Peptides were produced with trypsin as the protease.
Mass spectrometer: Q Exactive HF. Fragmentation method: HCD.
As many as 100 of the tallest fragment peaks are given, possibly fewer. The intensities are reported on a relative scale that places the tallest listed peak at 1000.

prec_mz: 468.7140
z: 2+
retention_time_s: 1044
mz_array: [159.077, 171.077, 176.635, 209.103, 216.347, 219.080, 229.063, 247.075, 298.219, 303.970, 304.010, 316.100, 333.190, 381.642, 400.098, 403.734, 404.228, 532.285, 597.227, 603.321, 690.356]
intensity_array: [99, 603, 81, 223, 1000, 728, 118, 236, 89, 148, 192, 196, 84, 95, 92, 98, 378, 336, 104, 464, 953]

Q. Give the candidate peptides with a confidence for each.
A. DMSAQATGR, probability 99%

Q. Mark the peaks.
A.
- 690.356: y7
- 219.080: a2
- 603.321: y6
- 404.228: y4
- 532.285: y5
- 247.075: b2
- 316.100: b3-H2O
- 229.063: b2-H2O
- 159.077: int. SA
- 333.190: y3

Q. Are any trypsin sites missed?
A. The peptide contains none.